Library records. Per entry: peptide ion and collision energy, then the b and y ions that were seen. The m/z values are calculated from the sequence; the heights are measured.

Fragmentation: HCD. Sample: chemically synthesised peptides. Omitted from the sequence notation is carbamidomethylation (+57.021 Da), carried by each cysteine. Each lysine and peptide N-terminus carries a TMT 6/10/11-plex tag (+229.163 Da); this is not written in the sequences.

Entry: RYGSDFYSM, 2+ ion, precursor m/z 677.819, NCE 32
404.711: 100 b5 2+
808.415: 30 b5
559.777: 28 b7 2+
603.293: 21 b8 2+
478.245: 20 b6 2+
237.090: 19 y2
955.484: 18 b6
150.058: 9 y1
1118.547: 9 b7
386.271: 3 b1
1205.579: 2 b8
400.154: 1 y3
693.388: 1 b4

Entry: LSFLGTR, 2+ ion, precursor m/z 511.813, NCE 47
175.119: 100 y1
430.286: 77 b2
577.355: 48 b3
343.254: 41 b1
276.167: 15 y2
333.188: 14 y3
680.373: 14 y6
690.439: 10 b4
446.272: 9 y4
747.460: 9 b5
593.341: 6 y5

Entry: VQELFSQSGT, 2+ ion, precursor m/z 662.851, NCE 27
846.492: 100 b5
699.424: 90 b4
1061.583: 51 b7
933.524: 48 b6
586.340: 26 b3
1148.615: 18 b8
120.066: 5 y1
264.119: 5 y3
457.297: 5 b2
479.210: 5 y5
177.087: 4 y2
329.239: 4 b1
392.178: 4 y4
626.278: 2 y6
1205.636: 2 b9